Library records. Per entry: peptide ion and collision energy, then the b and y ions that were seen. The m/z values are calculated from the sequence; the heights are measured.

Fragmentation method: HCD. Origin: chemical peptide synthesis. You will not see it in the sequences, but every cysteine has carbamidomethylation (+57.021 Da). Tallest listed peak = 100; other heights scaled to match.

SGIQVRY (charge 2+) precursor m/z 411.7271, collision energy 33
145.061 = 8 b2
182.081 = 13 y1
258.145 = 3 b3
338.182 = 12 y2
437.251 = 31 y3
565.309 = 100 y4
641.373 = 2 b6
678.393 = 14 y5
735.415 = 15 y6

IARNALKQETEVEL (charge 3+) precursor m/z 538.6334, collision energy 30
132.102 = 100 y1
185.128 = 5 b2
228.140 = 1 b4++
261.145 = 13 y2
341.230 = 8 b3
360.213 = 2 y3
384.248 = 1 b7++
448.277 = 8 b8++
455.272 = 4 b4
512.799 = 15 b9++
526.310 = 19 b5
563.322 = 18 b10++
627.844 = 88 b11++
639.394 = 74 b6
677.378 = 49 b12++
741.899 = 35 b13++
767.489 = 18 b7
895.547 = 7 b8
1024.590 = 7 b9
1125.637 = 1 b10
1254.680 = 2 b11

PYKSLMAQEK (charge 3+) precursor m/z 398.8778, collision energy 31
147.113 = 23 y1
195.113 = 2 b3++
238.629 = 2 b4++
261.123 = 13 b2
276.155 = 32 y2
295.171 = 2 b5++
389.218 = 10 b3
404.214 = 15 y3
467.755 = 11 y8++
475.251 = 100 y4
476.250 = 32 b4
549.287 = 5 y9++
606.292 = 53 y5
719.376 = 10 y6
720.375 = 5 b6
791.412 = 1 b7
806.408 = 53 y7
934.503 = 4 y8

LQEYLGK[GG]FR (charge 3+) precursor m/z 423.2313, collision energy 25
175.119 = 7 y1
242.150 = 28 b2
282.666 = 11 y3++
311.177 = 10 y4++
322.187 = 35 y2
367.719 = 13 y5++
371.193 = 21 b3
449.251 = 5 y6++
513.772 = 4 y7++
534.256 = 23 b4
564.325 = 32 y3
621.347 = 100 y4
647.340 = 2 b5
734.431 = 24 y5
897.494 = 9 y6
1026.537 = 1 y7

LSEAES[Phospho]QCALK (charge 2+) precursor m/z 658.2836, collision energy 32
147.113 = 100 y1
201.123 = 91 b2
260.197 = 50 y2
331.234 = 32 y3
491.265 = 68 y4
619.323 = 44 y5
986.401 = 58 y8
1202.476 = 47 y10

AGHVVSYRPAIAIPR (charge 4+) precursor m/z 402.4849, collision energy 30
136.589 = 4 y2++
175.119 = 23 y1
266.125 = 32 b3
272.172 = 100 y2
290.824 = 1 b8+++
365.193 = 20 b4
385.256 = 15 y3
435.733 = 8 b8++
456.293 = 31 y4
464.262 = 8 b5
484.259 = 5 b9++
512.632 = 3 y14+++
519.778 = 51 b10++
528.819 = 4 y9++
551.294 = 2 b6
572.335 = 14 y10++
576.320 = 29 b11++
611.838 = 23 b12++
621.870 = 4 y11++
671.404 = 3 y12++
737.467 = 1 y7
1038.548 = 2 b10

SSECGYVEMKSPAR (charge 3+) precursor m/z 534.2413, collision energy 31
175.071 = 28 b2
175.119 = 11 y1
279.672 = 2 y5++
304.114 = 3 b3
343.209 = 22 y3
345.192 = 9 y6++
409.713 = 11 y7++
430.241 = 47 y4
459.247 = 26 y8++
464.145 = 8 b4
540.779 = 15 y9++
558.336 = 30 y5
569.290 = 85 y10++
649.305 = 100 y11++
689.376 = 35 y6
713.826 = 38 y12++
757.342 = 15 y13++
818.419 = 55 y7
917.487 = 28 y8
1080.551 = 5 y9
1137.572 = 8 y10

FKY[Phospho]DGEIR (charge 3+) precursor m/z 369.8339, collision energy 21
144.605 = 3 y2++
175.119 = 25 y1
237.637 = 4 y4++
260.104 = 3 b3++
276.171 = 6 b2
288.203 = 100 y2
295.151 = 1 y5++
317.617 = 53 b4++
346.128 = 10 b5++
410.649 = 19 b6++
417.246 = 25 y3
474.267 = 56 y4
480.713 = 92 y7++
519.200 = 16 b3
589.294 = 6 y5
634.227 = 9 b4
691.249 = 8 b5
820.291 = 7 b6
832.324 = 2 y6

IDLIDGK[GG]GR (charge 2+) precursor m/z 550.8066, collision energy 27
175.119 = 1 y1
229.118 = 27 b2
232.140 = 5 y2
342.202 = 47 b3
380.209 = 4 y6++
436.751 = 19 y7++
455.286 = 5 b4
474.278 = 2 y3
494.265 = 7 y8++
531.300 = 27 y4
570.313 = 4 b5
646.327 = 100 y5
759.411 = 43 y6
869.473 = 1 b7
872.495 = 20 y7
987.522 = 16 y8

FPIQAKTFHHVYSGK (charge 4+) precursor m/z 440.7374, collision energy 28
147.113 = 12 y1
204.134 = 6 y2
245.128 = 3 b2
291.166 = 9 y3
345.682 = 21 y6++
358.213 = 2 b3
359.182 = 1 y9+++
403.217 = 3 b10+++
414.212 = 6 y7++
454.230 = 16 y4
468.246 = 6 y12+++
487.746 = 2 y8++
505.940 = 23 y13+++
535.793 = 4 b9++
538.291 = 100 y14+++
553.298 = 11 y5
557.308 = 2 b5
602.317 = 5 y10++
604.322 = 3 b10++
637.836 = 17 y11++
653.856 = 1 b11++
690.357 = 6 y6
701.865 = 20 y12++
758.407 = 9 y13++
827.416 = 2 y7
974.484 = 1 y8
1075.532 = 2 y9